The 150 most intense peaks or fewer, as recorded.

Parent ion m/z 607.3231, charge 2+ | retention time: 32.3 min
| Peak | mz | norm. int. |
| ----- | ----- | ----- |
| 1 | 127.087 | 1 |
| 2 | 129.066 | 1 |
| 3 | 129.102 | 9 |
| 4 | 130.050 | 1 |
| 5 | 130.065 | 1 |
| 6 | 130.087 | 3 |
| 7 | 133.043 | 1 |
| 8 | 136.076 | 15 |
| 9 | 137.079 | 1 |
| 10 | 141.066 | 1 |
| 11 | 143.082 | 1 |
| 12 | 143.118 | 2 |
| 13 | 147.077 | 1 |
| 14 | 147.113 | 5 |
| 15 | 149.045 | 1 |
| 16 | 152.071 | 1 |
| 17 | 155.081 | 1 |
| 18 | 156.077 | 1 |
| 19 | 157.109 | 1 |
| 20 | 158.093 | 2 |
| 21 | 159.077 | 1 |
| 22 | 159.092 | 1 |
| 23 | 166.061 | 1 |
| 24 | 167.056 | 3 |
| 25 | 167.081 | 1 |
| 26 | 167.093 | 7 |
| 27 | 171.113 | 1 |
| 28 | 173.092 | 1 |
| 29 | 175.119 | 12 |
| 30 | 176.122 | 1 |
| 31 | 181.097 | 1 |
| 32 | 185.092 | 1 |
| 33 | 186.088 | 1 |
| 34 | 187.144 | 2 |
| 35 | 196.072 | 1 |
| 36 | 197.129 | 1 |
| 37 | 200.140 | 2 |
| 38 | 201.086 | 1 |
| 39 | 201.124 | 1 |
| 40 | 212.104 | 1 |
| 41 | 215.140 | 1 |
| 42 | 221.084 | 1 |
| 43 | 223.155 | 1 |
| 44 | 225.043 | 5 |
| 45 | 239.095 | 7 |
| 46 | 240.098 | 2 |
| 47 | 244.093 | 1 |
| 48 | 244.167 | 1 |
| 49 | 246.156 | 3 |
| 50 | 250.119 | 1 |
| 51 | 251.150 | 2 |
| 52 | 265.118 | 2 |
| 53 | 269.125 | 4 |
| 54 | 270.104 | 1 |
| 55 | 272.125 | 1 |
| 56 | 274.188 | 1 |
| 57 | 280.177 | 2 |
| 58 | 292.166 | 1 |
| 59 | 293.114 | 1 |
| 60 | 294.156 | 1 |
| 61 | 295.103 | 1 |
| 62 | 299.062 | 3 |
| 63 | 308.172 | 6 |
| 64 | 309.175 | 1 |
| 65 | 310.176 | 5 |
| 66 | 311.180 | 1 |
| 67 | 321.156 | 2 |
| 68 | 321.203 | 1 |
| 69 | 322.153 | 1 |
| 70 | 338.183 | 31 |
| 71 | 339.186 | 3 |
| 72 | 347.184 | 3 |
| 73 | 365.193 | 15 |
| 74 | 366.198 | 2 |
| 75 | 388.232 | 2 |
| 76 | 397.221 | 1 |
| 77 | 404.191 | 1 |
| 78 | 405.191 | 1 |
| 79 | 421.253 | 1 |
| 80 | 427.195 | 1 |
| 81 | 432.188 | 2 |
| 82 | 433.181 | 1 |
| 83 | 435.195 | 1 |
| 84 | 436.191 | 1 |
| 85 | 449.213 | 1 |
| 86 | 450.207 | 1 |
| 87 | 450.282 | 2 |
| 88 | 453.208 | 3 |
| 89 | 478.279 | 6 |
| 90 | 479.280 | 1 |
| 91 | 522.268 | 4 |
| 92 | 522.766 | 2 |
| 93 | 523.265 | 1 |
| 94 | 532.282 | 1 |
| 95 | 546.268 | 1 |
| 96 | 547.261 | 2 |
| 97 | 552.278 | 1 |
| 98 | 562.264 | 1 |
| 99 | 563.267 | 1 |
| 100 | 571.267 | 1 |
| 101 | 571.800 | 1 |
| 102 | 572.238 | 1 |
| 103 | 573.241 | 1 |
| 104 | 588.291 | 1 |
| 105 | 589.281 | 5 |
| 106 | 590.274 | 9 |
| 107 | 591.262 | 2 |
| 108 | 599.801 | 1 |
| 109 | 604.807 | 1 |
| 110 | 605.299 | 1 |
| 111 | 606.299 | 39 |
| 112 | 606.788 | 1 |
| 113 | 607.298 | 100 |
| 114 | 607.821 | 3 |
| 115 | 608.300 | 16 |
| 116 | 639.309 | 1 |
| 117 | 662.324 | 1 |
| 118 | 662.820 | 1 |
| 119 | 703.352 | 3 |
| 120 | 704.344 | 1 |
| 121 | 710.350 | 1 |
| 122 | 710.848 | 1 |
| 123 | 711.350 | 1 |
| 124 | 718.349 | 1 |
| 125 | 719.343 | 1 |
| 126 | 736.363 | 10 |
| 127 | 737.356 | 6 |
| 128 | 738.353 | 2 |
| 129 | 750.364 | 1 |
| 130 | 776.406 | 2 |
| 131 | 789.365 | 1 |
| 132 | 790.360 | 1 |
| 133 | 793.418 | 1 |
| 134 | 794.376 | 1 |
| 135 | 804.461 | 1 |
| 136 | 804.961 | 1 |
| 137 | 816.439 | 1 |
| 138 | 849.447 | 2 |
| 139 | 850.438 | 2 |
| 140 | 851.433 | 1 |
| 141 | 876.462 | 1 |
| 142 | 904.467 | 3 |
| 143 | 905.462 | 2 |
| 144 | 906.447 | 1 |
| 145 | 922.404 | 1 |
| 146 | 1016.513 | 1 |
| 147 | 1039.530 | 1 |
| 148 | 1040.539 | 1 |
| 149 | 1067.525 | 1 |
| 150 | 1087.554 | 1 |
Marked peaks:
147.113 → y(1)+ +K
310.176 → y(2)+ +Y
552.278 → y(5)+ +GGQ
639.309 → y(6)+ +S
736.363 → y(7)+ +P
849.447 → y(8)+ +L
522.268 → y(9)++ +H(+57.02)
571.800 → y(10)++ +V
171.113 → b(2)+ +AV
365.193 → b(3)+ +H(+57.02)
478.279 → b(4)+ +L
776.406 → b(8)+
904.467 → b(9)+ +Q
1067.525 → b(10)+ +Y
129.102 → y(1)-H2O+
130.087 → y(1)-NH3+
292.166 → y(2)-H2O+
718.349 → y(7)-H2O+
719.343 → y(7)-NH3+
347.184 → b(3)-H2O+
143.118 → a(2)+
450.282 → a(4)+
1039.530 → a(10)+
427.195 → int PSGGQ
136.076 → immonium Y
137.079 → immonium Y 13C
311.180 → y(2)+ 13C
366.198 → b(3)+ 13C
479.280 → b(4)+ 13C
522.766 → y(9)++ 13C
523.265 → y(9)++ 13C2
1040.539 → a(10)+ 13C
Proposed peptide: AVH(+57.02)LPSGGQYK (0.90)
PTMs: carbamidomethylation on H3 | Calculated monoisotopic mass: 1212.6251 Da | Error: +5.4 ppm | Explained intensity: 22% | Bonds covered: 9 of 10 | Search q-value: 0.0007 | From protein: Gamma-crystallin S (CRYGS, P22914) | Protein's organism: Homo sapiens

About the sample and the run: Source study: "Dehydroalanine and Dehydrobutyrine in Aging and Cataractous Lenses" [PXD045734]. The material is from Homo sapiens. The proteins were cleaved with trypsin. Precursors were fragmented using HCD; instrument: Q Exactive.